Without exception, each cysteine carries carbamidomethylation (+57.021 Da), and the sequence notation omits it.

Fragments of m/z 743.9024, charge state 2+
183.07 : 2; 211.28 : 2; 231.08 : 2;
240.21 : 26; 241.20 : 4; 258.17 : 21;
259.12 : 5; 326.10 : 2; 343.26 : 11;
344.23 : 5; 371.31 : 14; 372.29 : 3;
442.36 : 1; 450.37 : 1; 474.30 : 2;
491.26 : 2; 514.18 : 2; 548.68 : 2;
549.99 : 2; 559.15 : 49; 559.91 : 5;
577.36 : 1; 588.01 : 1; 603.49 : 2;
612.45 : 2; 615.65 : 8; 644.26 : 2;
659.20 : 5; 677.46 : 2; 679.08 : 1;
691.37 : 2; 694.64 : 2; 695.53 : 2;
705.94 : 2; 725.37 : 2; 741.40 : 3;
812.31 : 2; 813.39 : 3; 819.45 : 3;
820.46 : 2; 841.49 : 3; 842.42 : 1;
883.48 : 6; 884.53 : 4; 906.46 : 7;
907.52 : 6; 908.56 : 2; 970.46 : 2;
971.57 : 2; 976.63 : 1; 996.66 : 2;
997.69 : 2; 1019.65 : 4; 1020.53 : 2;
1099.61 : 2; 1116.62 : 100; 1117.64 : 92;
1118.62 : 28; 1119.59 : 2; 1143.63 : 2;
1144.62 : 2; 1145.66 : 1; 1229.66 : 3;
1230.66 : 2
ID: GSLIPLSTDEVVEK
Est. probability: 99%
Other contenders: n/a
Elemental formula: C65H111N15O24
Error: -1.6 ppm
Explained intensity: 54%
Bond coverage: 7 of 13
Precursor neutral mass: 1485.790 Da
Order taken from the database: G1-L3, T8-D9, V11-K14
Fragment assignments:
183.07 : 2 [unassigned]; 211.28 : 2 [unassigned]; 231.08 : 2 [unassigned];
240.21 : 26 [b3-H2O]; 241.20 : 4 [unassigned]; 258.17 : 21 [b3];
259.12 : 5 [unassigned]; 326.10 : 2 [unassigned]; 343.26 : 11 [a4];
344.23 : 5 [unassigned]; 371.31 : 14 [b4]; 372.29 : 3 [b4 isotope];
442.36 : 1 [unassigned]; 450.37 : 1 [unassigned]; 474.30 : 2 [y4];
491.26 : 2 [unassigned]; 514.18 : 2 [unassigned]; 548.68 : 2 [unassigned];
549.99 : 2 [unassigned]; 559.15 : 49 [y10²⁺]; 559.91 : 5 [unassigned];
577.36 : 1 [unassigned]; 588.01 : 1 [unassigned]; 603.49 : 2 [unassigned];
612.45 : 2 [unassigned]; 615.65 : 8 [y11²⁺]; 644.26 : 2 [unassigned];
659.20 : 5 [unassigned]; 677.46 : 2 [unassigned]; 679.08 : 1 [unassigned];
691.37 : 2 [unassigned]; 694.64 : 2 [unassigned]; 695.53 : 2 [unassigned];
705.94 : 2 [unassigned]; 725.37 : 2 [unassigned]; 741.40 : 3 [a8];
812.31 : 2 [unassigned]; 813.39 : 3 [unassigned]; 819.45 : 3 [y7];
820.46 : 2 [y7 isotope]; 841.49 : 3 [unassigned]; 842.42 : 1 [unassigned];
883.48 : 6 [unassigned]; 884.53 : 4 [b9]; 906.46 : 7 [y8];
907.52 : 6 [unassigned]; 908.56 : 2 [unassigned]; 970.46 : 2 [unassigned];
971.57 : 2 [unassigned]; 976.63 : 1 [unassigned]; 996.66 : 2 [unassigned];
997.69 : 2 [unassigned]; 1019.65 : 4 [y9]; 1020.53 : 2 [y9 isotope];
1099.61 : 2 [unassigned]; 1116.62 : 100 [y10]; 1117.64 : 92 [unassigned];
1118.62 : 28 [unassigned]; 1119.59 : 2 [unassigned]; 1143.63 : 2 [unassigned];
1144.62 : 2 [unassigned]; 1145.66 : 1 [unassigned]; 1229.66 : 3 [y11];
1230.66 : 2 [y11 isotope]

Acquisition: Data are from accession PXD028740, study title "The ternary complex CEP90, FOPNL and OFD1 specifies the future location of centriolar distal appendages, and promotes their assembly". Biological source: Homo sapiens. Experimental condition: strain: HEK293 Flp-In T-REx; material: centrosome-nucleus complexes; extract: streptavidin pull-down (BioID). Proteins were cut into peptides with trypsin. Spectra were recorded on Orbitrap Fusion using CID fragmentation. Fragment tolerance: 0.5 m/z.